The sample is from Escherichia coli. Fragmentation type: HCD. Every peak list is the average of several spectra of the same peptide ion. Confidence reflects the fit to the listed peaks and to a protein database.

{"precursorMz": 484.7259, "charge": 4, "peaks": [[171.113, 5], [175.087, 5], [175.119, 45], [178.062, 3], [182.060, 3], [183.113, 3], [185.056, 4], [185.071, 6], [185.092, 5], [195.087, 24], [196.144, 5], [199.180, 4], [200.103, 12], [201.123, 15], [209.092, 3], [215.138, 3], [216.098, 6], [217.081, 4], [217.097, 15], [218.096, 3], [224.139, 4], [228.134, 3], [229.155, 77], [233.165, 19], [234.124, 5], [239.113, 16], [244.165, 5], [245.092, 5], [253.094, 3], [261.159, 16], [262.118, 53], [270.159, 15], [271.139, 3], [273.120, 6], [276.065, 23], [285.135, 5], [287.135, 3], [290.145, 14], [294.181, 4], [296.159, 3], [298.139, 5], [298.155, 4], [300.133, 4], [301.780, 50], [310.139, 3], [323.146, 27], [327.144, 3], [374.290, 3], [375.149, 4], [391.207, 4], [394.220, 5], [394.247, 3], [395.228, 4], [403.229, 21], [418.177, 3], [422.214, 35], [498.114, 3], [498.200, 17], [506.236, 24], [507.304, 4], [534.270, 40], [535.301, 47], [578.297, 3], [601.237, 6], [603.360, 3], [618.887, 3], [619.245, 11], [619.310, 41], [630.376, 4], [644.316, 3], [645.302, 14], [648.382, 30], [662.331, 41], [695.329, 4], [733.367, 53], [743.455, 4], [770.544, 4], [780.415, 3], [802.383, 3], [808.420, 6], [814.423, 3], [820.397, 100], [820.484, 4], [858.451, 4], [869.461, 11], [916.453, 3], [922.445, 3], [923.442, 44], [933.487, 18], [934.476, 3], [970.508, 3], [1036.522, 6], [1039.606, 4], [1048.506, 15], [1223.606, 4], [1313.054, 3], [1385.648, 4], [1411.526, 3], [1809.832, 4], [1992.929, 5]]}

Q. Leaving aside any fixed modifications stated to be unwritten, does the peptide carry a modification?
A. Reportable modification: yes; carbamidomethylation on C7 and phosphorylation on S10.

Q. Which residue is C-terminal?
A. R = arginine.

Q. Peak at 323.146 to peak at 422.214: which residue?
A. Gap 99.068: valine (V), residue mass 99.068.

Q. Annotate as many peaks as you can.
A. 175.119 = y1 | 195.087 = b2 | 273.120 = y2-NH3 | 290.145 = y2 | 323.146 = b3 | 394.220 = a4 | 403.229 = y3 | 422.214 = b4 | 507.304 = a5 | 534.270 = y4 | 535.301 = b5 | 630.376 = b6-H2O | 644.316 = y5-H2O | 645.302 = y5-NH3 | 648.382 = b6 | 662.331 = y5 | 733.367 = y6 | 780.415 = a7 | 802.383 = y7-H3PO4 | 808.420 = b7 | 923.442 = b8 | 1036.522 = b9

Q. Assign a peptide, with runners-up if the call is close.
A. {"GHQVILC(cam)DLS(ph)AQMIDR": "99%"}

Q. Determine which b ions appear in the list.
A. b2, b3, b4, b5, b6, b7, b8 and b9.